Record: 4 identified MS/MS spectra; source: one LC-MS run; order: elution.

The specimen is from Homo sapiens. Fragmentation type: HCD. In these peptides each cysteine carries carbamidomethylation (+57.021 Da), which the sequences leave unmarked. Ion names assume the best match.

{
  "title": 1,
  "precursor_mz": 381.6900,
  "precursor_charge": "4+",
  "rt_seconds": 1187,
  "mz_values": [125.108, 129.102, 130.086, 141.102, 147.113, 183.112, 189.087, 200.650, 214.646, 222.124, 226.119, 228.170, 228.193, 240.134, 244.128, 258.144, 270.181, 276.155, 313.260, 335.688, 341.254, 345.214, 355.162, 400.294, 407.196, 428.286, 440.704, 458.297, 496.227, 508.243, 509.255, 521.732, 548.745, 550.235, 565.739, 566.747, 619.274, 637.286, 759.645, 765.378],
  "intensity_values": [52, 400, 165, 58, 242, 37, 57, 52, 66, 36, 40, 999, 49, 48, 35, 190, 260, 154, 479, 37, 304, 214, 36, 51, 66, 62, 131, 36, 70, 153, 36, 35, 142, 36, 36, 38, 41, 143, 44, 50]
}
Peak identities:
m/z 129.102: y1-H2O
m/z 147.113: y1
m/z 258.144: b5^2
m/z 130.086: y1-NH3
m/z 276.155: y2
m/z 508.243: y4
m/z 637.286: y5
m/z 548.745: y9^2
m/z 440.704: y7^2
m/z 496.227: y8-H2O^2
m/z 407.196: y3
m/z 765.378: y6
m/z 619.274: y5-H2O
Leading candidate: (+42.01)-GKLSSEDKETMEK
Conf.: strong, 90%
Modifications: acetylation on the N-terminus
Chemical formula: C62H106N16O26S
Organism: Homo sapiens
Stretches of unproven order: G1-S4

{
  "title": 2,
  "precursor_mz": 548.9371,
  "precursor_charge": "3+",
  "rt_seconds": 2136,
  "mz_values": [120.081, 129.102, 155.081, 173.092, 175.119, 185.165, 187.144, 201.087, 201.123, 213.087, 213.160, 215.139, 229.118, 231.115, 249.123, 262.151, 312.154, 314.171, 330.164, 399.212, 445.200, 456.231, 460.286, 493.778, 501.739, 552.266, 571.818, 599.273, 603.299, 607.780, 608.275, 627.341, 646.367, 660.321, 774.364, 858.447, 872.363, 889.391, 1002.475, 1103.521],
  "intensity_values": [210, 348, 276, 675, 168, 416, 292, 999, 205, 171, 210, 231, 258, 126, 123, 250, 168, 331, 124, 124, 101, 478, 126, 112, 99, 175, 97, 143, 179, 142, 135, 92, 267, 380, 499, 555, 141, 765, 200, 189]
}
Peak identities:
m/z 201.087: b2
m/z 889.391: y8
m/z 173.092: a2
m/z 774.364: y7
m/z 456.231: y4
m/z 185.165: int IV-CO
m/z 660.321: y6
m/z 314.171: b3
m/z 187.144: int TI-CO
m/z 229.118: int VE
m/z 262.151: y2
m/z 215.139: int TI
m/z 213.160: int IV
m/z 120.081: imm(F)
m/z 201.123: int VE-CO
m/z 1002.475: y9
m/z 1103.521: y10
m/z 603.299: y5
m/z 552.266: y10^2
m/z 175.119: y1
m/z 312.154: int VET-H2O
m/z 607.780: y11-H2O^2
m/z 872.363: y8-NH3
m/z 608.275: y11-NH3^2
m/z 399.212: y3
m/z 330.164: int VET
m/z 445.200: y8^2
m/z 501.739: y9^2
Leading candidate: AEIVETIDNGFGHSR
Conf.: very strong, 99%
Modifications: none
Chemical formula: C70H109N21O25
Organism: Homo sapiens
Stretches of unproven order: A1-E2, V4-E5

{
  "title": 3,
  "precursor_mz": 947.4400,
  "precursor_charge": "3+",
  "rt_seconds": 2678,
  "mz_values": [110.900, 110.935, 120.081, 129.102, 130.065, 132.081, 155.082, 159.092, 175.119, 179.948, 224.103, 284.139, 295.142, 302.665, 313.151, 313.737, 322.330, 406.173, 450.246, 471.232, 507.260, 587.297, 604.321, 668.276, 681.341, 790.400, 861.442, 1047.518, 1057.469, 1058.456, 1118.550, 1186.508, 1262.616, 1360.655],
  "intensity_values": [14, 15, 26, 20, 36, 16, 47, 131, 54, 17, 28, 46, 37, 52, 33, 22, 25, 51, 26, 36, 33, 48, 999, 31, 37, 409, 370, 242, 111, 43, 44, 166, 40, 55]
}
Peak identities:
m/z 604.321: y5
m/z 790.400: y6
m/z 861.442: y7
m/z 1047.518: y8
m/z 159.092: imm(W)
m/z 175.119: y1
m/z 302.665: y5^2
m/z 587.297: y5-NH3
m/z 155.082: int PG
m/z 284.139: int PW
m/z 1118.550: y9
m/z 1262.616: y11
m/z 507.260: y4
m/z 313.151: int PGSA
m/z 450.246: y3
m/z 120.081: imm(F)
Leading candidate: (+42.01)-PRGASRPWEGTDEPGSAWAWPGFQR
Conf.: strong, 90%
Modifications: acetylation on the N-terminus
Chemical formula: C128H178N38O37
Organism: Homo sapiens
Stretches of unproven order: P1-P14, G15-S16, F23-Q24

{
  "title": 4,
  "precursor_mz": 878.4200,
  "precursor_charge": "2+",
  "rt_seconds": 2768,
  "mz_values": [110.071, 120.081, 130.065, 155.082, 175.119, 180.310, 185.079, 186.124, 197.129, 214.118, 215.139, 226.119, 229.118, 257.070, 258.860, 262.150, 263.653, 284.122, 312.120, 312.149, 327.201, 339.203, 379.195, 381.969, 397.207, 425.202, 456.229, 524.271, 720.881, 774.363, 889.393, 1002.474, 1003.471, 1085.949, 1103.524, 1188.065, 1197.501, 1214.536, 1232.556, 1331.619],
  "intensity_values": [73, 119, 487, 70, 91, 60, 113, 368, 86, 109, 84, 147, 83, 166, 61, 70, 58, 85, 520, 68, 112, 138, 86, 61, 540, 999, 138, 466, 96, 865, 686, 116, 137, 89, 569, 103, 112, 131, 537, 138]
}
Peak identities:
m/z 425.202: b4
m/z 774.363: y7
m/z 889.393: y8
m/z 1103.524: y10
m/z 397.207: a4
m/z 1232.556: y11
m/z 312.120: b3
m/z 524.271: b5
m/z 456.229: y4
m/z 1331.619: y12
m/z 1003.471: y9 isotope
m/z 1214.536: y11-H2O
m/z 120.081: imm(F)
m/z 1002.474: y9
m/z 175.119: y1
m/z 197.129: int TI-H2O
m/z 284.122: a3
m/z 215.139: int TI
m/z 229.118: int VE
m/z 110.071: imm(H)
m/z 155.082: a2
m/z 262.150: y2
Leading candidate: (-17.03)-QAEIVETIDNGFGHSR
Conf.: very strong, 99%
Modifications: cyclisation to pyroglutamate on the N-terminus
Chemical formula: C75H114N22O27
Organism: Homo sapiens
Stretches of unproven order: Q1-E3, N10-F12, G13-H14